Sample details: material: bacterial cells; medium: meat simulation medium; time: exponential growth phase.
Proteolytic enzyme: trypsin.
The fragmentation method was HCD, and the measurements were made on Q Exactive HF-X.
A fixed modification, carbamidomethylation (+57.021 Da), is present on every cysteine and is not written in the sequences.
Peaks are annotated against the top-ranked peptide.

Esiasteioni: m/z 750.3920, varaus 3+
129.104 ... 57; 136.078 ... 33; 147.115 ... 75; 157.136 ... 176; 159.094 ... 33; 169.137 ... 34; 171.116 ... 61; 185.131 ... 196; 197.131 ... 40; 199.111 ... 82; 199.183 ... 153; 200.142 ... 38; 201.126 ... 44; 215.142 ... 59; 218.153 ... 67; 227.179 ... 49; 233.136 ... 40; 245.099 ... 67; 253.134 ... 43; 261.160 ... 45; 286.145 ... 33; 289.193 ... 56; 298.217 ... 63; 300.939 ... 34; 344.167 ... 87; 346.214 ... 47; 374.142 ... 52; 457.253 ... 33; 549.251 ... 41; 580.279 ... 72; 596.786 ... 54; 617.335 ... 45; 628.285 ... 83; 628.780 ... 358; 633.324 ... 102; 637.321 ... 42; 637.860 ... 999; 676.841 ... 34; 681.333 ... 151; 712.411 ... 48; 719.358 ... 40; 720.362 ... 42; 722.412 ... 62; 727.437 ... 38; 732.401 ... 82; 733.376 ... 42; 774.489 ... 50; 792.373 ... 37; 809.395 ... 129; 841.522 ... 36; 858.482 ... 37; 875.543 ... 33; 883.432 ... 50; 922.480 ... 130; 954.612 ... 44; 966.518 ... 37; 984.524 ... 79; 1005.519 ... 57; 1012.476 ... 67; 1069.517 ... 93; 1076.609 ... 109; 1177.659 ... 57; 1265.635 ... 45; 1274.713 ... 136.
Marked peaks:
y1 147.115
y2 218.153
y3 289.193
y4 346.214
y6 580.279
y7 681.333
y8 809.395
y9 922.480
y10 1069.517
y12 1265.635
y12++ 633.324
y13++ 676.841
b2 185.131
b3 298.217
b8 712.411
b11 984.524
y1-H2O 129.104
y2-H2O 200.142
y2-NH3 201.126
y7-CH4SO 617.335
y8-NH3 792.373
y9-CH4SO 858.482
y10-CH4SO 1005.519
b11-H2O 966.518
a2 157.136
internal-PVM[+15.9949] 344.167
internal-PVM[+15.9949]I 457.253
What it could be:
#1 AILSGAQAANSPVM[+15.9949]IQTSM[+15.9949]GAAK (confidence 99%)
Formula: C93H161N27O33S2
Theoretical neutral mass: 2248.1192 Da
Precursor error: +15.6 ppm
Matched intensity: 38%
Cleavages seen: 14 of 22
Observed mass: 2248.154 Da
Order not fixed by the main ion series: A1-I2, S4-A8, A9-N10, P12-V13, S18-M19